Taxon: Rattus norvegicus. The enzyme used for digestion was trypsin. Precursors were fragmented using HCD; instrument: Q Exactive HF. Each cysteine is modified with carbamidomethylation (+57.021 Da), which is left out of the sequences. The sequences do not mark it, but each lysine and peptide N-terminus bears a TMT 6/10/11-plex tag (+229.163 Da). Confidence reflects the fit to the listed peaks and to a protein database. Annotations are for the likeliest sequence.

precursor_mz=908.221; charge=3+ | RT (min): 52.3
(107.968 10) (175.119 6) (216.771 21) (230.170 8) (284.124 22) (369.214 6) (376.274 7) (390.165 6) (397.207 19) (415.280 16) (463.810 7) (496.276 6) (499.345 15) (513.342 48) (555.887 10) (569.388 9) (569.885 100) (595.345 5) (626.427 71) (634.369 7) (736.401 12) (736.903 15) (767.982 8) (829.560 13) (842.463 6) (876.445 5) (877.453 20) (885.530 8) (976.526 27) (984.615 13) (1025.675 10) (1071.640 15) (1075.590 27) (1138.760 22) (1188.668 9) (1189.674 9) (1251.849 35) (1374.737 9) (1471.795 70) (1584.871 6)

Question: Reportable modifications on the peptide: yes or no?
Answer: Modifications to report: none.

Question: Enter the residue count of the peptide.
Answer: 20 amino acid residues.

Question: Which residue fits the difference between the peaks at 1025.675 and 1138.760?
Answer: Here the gap is 113.085, a match for leucine or isoleucine (L/I) with its residue mass of 113.084.

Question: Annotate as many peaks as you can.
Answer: 175.119 = y1; 230.170 = whole tag; 284.124 = internal PGE; 397.207 = internal LPGE; 415.280 = b3++; 463.810 = b4++; 496.276 = internal PGEIV; 513.342 = b5++; 569.885 = b6++; 595.345 = internal PGEIVV; 626.427 = b7++; 634.369 = y5; 736.401 = y13++; 736.903 = y13++ isotope; 767.982 = b10++; 829.560 = b3; 877.453 = y7; 976.526 = y8; 1025.675 = b5; 1075.590 = y9; 1138.760 = b6; 1188.668 = y10; 1189.674 = y10 isotope; 1251.849 = b7; 1374.737 = y12; 1471.795 = y13; 1584.871 = y14

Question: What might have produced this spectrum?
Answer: KLEPVLLPGEIVVNEVNFVR
How sure: 0.90
Other possibilities: nothing close

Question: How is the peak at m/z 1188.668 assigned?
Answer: You are looking at y10 at m/z 1188.668, which corresponds to the last 10 residues (IVVNEVNFVR), charge 1+.

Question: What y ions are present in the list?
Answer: y1, y5, y7, y8, y9, y10, y12, y13 and y14.

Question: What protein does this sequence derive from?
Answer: Myotubularin related protein 10 (Mtmr10, G3V810), residues 39 to 58.

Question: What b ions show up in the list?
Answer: b3, b4, b5, b6, b7 and b10.